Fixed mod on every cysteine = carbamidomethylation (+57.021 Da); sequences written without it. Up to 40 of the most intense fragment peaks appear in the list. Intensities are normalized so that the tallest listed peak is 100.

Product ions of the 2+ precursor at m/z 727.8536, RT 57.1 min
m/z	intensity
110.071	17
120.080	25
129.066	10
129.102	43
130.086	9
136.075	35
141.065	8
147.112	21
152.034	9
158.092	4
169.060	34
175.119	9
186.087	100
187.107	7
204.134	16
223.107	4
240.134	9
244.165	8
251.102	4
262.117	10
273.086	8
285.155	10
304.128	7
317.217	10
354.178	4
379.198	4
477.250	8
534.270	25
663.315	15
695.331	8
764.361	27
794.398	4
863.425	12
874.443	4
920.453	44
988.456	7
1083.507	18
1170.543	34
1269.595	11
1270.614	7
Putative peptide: GQVSYGVTEGCIGK, 99%
Chemical formula: C61H99N17O22S | Backbone bonds with an ion: 12 of 13 | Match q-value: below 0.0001 | From protein: CNTNAP2 (MEDL_49520, A0A8S3TT67) | Protein positions: 972-985 | Taxon: Mytilus edulis | Neutral mass: 1453.693 Da | Residues the ladder does not order: G1-Q2
Peak labels: [(147.112, "y1 +K"), (204.134, "y2 +G"), (317.217, "y3 +I"), (477.250, "y4 +C"), (534.270, "y5 +G"), (663.315, "y6 +E"), (764.361, "y7 +T"), (863.425, "y8 +V"), (920.453, "y9 +G"), (1083.507, "y10 +Y"), (1170.543, "y11 +S"), (1269.595, "y12 +V"), (186.087, "b2 +GQ"), (285.155, "b3 +V"), (129.102, "y1-H2O"), (130.086, "y1-NH3"), (187.107, "y2-NH3"), (169.060, "b2-NH3"), (354.178, "b4-H2O"), (158.092, "a2"), (223.107, "internal-SY-CO"), (251.102, "internal-SY"), (136.075, "imm Y")]

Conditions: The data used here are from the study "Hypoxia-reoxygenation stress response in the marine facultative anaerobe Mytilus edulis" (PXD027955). Sample species: Mytilus edulis. The sample: material: digestive gland mitochondria; extract: phosphoprotein enrichment; treatment: hypoxia-reoxygenation (10 min anoxia, 15 min reoxygenation). Proteolysis: trypsin. The instrument was Q Exactive.